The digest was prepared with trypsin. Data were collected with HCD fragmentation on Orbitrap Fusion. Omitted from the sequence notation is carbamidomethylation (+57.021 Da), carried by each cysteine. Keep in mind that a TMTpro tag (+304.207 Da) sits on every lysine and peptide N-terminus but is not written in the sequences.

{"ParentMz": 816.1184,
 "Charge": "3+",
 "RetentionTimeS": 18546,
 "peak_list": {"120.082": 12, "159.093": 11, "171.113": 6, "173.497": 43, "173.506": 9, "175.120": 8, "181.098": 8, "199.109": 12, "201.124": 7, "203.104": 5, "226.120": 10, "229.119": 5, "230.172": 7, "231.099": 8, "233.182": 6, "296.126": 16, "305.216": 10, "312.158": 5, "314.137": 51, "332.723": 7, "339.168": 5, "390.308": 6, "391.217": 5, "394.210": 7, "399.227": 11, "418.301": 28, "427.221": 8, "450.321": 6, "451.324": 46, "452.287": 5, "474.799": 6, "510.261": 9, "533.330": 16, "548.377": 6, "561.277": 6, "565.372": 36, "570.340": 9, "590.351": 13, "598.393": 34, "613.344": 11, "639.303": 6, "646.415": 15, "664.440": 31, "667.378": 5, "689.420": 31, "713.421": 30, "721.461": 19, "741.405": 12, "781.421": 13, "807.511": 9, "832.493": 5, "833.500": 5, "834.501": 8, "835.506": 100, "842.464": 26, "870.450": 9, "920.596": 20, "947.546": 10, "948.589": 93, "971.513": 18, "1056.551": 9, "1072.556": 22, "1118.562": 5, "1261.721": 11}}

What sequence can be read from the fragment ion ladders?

Precursor m/z = 816.1184, charge = 3+, neutral mass = 2445.333 Da.

Reading the y ions from the C-terminus, with water plus a proton (19.018) as the start:
y1 451.324: +432.306 = K(+304.21)
y2 598.393: +147.069 = F
y3 713.421: +115.028 = D
y4 842.464: +129.043 = E
y5 971.513: +129.049 = E
y6 1072.556: +101.043 = T
Remainder from the last y ion to MH+: 1373.78 = a gap, left open

Stepping through the b ions from the N-terminus, beginning from a proton (1.007):
b1 418.301: +417.294 = L/I with the terminal +304.21
b2 565.372: +147.071 = F
b3 664.440: +99.068 = V
b4 721.461: +57.021 = G
b5 835.506: +114.045 = N
b6 948.589: +113.083 = L/I
b? 1261.721: +313.132 = a gap, left open

Between the cleavages of b 1261.721 and y 1072.556, by the precursor mass: 113.07 = L/I

What the steps support is LFVGNL[313.132]LTEEDFK; they leave the rest open. Read L as L or I.

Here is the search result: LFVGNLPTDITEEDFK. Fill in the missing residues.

The gap of 313.132 is PTD, calculated 313.127.
Peptide mass: 2445.329 Da (calculated).

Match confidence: very high, 99%
Fragment annotation: imm(F) at 120.082, internal PT-28 at 171.113, internal PT-18 at 181.098, internal PT at 199.109, internal DI-28 at 201.124, internal TE-28 at 203.104, internal DI at 229.119, internal TE at 231.099, internal PTD-18 at 296.126, tag ion at 305.216, internal PTD at 314.137, a1 at 390.308, b1 at 418.301, internal LPTD at 427.221, y1 at 451.324, b2 at 565.372, y2 at 598.393, b3 at 664.440, y3 at 713.421, b4 at 721.461, a5 at 807.511, b5 at 835.506, y4 at 842.464, a6 at 920.596, b6 at 948.589, y5 at 971.513, y6 at 1072.556, b9 at 1261.721
Probably co-isolated: LDLWNLNNDTEVPTASISVEGNPALNR, 4+, precursor 814.92. Ions: y1 at 175.120, b2 at 533.330, y5 at 570.340, b3 at 646.415, y7 at 741.405, b4 at 832.493, y8 at 870.450, y10 at 1056.551